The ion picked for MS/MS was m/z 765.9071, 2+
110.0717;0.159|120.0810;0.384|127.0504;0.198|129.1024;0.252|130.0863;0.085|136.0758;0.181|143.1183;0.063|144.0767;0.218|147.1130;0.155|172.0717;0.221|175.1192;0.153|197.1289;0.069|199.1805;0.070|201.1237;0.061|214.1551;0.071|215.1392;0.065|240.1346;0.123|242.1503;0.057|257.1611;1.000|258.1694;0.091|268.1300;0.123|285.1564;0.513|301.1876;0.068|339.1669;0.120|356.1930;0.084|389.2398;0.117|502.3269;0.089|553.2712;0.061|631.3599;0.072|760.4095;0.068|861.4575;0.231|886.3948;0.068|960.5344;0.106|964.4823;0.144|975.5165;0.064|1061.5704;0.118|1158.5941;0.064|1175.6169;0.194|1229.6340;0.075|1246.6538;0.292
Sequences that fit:
1) [+57.0215]-NLANTVTEEILEK (65%)
Observed mass: 1529.800 Da
Fragment matches: 129.1024: y1-H2O | 130.0863: y1-NH3 | 144.0767: a1 | 147.1130: y1 | 172.0717: b1 | 201.1237: int. TV | 257.1611: a2 | 268.1300: b2-NH3 | 285.1564: b2 | 339.1669: b3-NH3 | 356.1930: b3 | 389.2398: y3 | 502.3269: y4 | 553.2712: b5-H2O | 760.4095: y6 | 861.4575: y7 | 960.5344: y8 | 1061.5704: y9 | 1158.5941: y10-NH3 | 1175.6169: y10 | 1229.6340: y11-NH3 | 1246.6538: y11

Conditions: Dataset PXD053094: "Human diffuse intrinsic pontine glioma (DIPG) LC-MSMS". The sample material stems from Homo sapiens. The sample: material: anti-Flag immunoprecipitate from whole-cell lysate; extract: Flag affinity pull-down, SDS-PAGE gel bands. The protease used was trypsin. Recorded with HCD fragmentation (instrument: Q Exactive HF).